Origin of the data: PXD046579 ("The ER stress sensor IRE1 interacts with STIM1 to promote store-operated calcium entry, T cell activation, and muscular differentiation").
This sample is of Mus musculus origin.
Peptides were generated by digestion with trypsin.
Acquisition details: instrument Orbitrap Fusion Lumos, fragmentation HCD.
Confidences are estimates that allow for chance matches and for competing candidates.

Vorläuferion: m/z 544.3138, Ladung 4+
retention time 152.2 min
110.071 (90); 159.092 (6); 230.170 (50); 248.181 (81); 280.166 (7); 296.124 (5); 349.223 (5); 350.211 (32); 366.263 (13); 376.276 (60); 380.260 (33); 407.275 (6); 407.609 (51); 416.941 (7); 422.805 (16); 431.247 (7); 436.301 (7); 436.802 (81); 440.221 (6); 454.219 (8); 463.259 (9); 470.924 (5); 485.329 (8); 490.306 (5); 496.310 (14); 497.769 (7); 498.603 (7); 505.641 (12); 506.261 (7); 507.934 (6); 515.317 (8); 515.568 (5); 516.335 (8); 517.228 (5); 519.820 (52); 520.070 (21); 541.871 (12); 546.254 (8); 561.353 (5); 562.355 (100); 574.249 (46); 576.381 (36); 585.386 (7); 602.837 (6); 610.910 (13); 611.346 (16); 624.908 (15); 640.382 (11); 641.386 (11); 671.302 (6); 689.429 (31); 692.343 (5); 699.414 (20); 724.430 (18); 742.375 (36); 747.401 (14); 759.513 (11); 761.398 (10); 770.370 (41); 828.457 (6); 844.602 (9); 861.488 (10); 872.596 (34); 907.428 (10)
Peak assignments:
376.276 → y1 +K[TMT6plex]
562.355 → y2 +W
699.414 → y3 +H
350.211 → y3^2
828.457 → y4 +E
463.259 → y5^2 +P
759.513 → b3 +[TMT6plex]-K[TMT6plex]TA
380.260 → b3^2
872.596 → b4 +L
436.802 → b4^2
485.329 → b5^2 +P
541.871 → b6^2 +L
497.769 → y6-H3PO4^2
602.837 → y8-H3PO4^2
576.381 → b7-H3PO4^2
624.908 → b8-H3PO4^2
689.429 → b9-H3PO4^2
844.602 → a4
519.820 → precursor-H3PO4^4
110.071 → imm H
159.092 → imm W
230.170 → tag ion
520.070 → precursor-H3PO4^4 M+1
ID: [TMT6plex]-K[TMT6plex]TALPLS[Phospho]PEHWK[TMT6plex]
Probability: 0.99
Close rivals: none found
PTMs: a TMT 6/10/11-plex tag on the N-terminus, a TMT 6/10/11-plex tag on K1, phosphorylation on S7 and a TMT 6/10/11-plex tag on K12
Molecular formula: C90[13C]12H164N20[15N]3O26P
Calculated mass: 2173.2269 Da
Mass error: -0.4 ppm
Intensity explained: 56%
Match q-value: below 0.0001
Source protein: Chromosome alignment-maintaining phosphoprotein 1 (Champ1, Q8K327)
Species: Mus musculus
Neutral mass: 2173.226 Da
Stretches of unproven order: K1-A3